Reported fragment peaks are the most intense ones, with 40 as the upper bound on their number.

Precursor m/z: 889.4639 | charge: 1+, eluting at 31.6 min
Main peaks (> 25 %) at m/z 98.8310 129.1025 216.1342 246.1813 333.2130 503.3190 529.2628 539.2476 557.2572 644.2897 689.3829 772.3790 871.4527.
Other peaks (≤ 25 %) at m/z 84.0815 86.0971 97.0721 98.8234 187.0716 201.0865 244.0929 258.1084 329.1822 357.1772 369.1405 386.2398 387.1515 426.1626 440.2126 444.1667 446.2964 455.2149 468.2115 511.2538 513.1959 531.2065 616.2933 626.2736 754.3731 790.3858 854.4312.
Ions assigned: 246.1813 y2; 333.2130 y3; 446.2964 y4; 503.3190 y5; 689.3829 y7; 201.0865 b2; 258.1084 b3; 387.1515 b4; 557.2572 b6; 644.2897 b7; 772.3790 b8; 369.1405 b4-H2O; 426.1626 b5-H2O; 539.2476 b6-H2O; 626.2736 b7-H2O; 754.3731 b8-H2O; 529.2628 a6; 616.2933 a7; 871.4527 precursor-H2O; 187.0716 int. EG; 216.1342 int. SK; 244.0929 int. GEG; 357.1772 int. GEGI; 386.2398 int. GISK; 84.0815 K-NH3 immonium; 86.0971 L/I immonium
Possible identities:
1. AEGEGISKV (high, 99%)
PTMs: none | Calculated monoisotopic mass: 888.4553 Da | Precursor mass error: +1.5 ppm | Matched intensity: 75% | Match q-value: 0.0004 | Source protein: Dedicator of cytokinesis protein 8 (DOCK8, Q8NF50) | Location: 1173-1181 | Taxon: Homo sapiens | Measured neutral mass: 888.457 Da | Order taken from the database: A1-E2

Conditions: Sample: Homo sapiens. Data were acquired on peptides that had not been treated with a protease. Spectra were recorded on Q Exactive using HCD fragmentation.